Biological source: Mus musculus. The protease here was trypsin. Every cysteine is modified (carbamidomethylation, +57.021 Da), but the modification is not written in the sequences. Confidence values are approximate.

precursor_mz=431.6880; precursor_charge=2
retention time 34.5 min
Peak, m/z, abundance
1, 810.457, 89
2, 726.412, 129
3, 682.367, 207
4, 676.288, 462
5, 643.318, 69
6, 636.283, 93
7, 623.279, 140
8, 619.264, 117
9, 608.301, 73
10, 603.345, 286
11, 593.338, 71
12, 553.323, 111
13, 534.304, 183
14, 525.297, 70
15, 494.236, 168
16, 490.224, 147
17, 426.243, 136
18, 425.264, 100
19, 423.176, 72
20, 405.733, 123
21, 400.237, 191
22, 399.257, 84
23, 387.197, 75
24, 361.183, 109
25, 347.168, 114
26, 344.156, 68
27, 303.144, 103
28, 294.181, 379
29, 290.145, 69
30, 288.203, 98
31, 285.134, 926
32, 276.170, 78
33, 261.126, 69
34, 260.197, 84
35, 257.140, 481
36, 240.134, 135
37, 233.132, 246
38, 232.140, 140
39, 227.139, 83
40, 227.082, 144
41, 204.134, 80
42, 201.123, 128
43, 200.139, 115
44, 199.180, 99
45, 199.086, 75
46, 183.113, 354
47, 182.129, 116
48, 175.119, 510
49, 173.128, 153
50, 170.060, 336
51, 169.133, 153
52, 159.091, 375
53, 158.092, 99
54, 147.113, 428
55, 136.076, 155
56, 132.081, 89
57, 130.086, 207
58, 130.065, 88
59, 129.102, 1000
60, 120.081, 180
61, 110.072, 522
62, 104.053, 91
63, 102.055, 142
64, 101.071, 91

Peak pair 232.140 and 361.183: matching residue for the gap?
The spacing comes out at 129.043. That corresponds to glutamate (E), residue mass 129.043.

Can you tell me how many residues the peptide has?
Residues: 7.

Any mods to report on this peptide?
No modifications to list.

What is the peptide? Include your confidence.
WGEEEGR, almost certain, 99%

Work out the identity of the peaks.
imm. E: 102.055
y1-17: 158.092
imm. W: 159.091
y1: 175.119
y2: 232.140
y3-17: 344.156
y3: 361.183
prec-17^2: 423.176
y4: 490.224
y5: 619.264
y6: 676.288
Further peaks fit a co-eluting peptide: QVGSLKEQHLR/3 at m/z 432.25, with y2 288.203, y3 425.264, y4 553.323, y5 682.367, y6 810.457